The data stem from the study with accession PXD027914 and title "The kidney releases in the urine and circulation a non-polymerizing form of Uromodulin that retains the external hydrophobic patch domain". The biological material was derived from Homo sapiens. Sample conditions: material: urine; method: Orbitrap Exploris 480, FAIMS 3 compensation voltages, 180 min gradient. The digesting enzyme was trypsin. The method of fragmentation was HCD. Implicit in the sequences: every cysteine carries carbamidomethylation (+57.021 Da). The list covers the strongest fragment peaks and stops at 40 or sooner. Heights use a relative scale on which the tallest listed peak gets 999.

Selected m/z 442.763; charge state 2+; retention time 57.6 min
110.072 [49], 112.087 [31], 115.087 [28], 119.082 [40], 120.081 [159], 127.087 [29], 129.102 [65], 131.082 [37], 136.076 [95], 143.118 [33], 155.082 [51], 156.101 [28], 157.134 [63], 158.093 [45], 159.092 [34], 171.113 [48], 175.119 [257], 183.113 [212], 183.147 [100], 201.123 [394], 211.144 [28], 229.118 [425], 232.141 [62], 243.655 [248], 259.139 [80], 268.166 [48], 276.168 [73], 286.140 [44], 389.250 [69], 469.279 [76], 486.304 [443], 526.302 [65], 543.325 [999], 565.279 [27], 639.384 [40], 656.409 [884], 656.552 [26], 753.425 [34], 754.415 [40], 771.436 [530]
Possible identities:
1. LDLGPITR, probability 0.99
Modified residues: none; Calculated monoisotopic mass: 883.5127 Da; Bond coverage: 7 of 7; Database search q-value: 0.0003; From protein: Pancreatic secretory granule membrane major glycoprotein GP2 (GP2, P55259); Position in protein: 495-502; Protein's organism: Homo sapiens
Ion assignments: 112.09: imm. R-NH3 | 127.09: GP-CO internal | 143.12: LG-CO internal | 155.08: GP internal | 158.09: y1-NH3 | 171.11: LG internal | 175.12: y1 | 183.15: PI-CO internal | 201.12: a2 | 211.14: PI internal | 229.12: b2 | 243.66: y4^2+ | 259.14: y2-NH3 | 268.17: LGP internal | 276.17: y2 | 286.14: DLG internal | 389.25: y3 | 469.28: y4-NH3 | 486.30: y4 | 526.30: y5-NH3 | 543.33: y5 | 639.38: y6-NH3 | 656.41: y6 | 753.43: y7-H2O | 754.42: y7-NH3 | 771.44: y7